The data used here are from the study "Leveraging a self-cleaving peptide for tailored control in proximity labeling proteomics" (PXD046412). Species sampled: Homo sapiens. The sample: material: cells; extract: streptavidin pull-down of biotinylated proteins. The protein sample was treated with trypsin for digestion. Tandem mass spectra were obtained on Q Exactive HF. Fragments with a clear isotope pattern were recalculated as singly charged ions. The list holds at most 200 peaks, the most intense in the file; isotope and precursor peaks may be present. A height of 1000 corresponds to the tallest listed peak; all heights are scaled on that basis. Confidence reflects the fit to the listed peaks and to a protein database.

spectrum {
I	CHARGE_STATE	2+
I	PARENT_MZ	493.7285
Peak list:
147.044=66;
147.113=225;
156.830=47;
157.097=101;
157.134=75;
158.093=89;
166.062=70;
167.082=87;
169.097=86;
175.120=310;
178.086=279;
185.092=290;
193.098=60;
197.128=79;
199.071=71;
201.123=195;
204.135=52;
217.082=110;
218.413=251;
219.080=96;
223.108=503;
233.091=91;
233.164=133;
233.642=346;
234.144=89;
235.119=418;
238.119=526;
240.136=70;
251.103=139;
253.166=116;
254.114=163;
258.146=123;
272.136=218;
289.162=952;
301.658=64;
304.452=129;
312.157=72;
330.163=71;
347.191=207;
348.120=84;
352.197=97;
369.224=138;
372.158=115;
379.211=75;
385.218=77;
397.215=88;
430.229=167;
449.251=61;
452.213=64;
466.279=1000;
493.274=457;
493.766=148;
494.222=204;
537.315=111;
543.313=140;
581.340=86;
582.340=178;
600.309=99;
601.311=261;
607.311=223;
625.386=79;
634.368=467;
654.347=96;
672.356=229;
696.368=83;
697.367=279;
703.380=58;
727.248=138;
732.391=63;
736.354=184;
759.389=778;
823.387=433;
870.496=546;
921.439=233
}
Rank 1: YSEIM[Oxidation]AEK
Estimated confidence: almost certain
Lower-ranked matches: none
Mods: oxidation on M5
Monoisotopic mass: 985.4426 Da
Precursor error: -0.2 ppm
Explained intensity: 24%
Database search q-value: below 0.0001
Source protein: Deoxynucleotidyltransferase terminal-interacting protein 2 (DNTTIP2, Q5QJE6)
Location: 732-739
Peak assignments: 147.113 is y1 | 223.108 is a2 | 233.091 is b2-H2O | 251.103 is b2 | 258.146 is y2-H2O | 330.163 is y3-NH3 | 347.191 is y3 | 430.229 is y4-CH4SO | 543.313 is y5-CH4SO | 607.311 is y5 | 672.356 is y6-CH4SO | 736.354 is y6 | 759.389 is y7-CH4SO | 823.387 is y7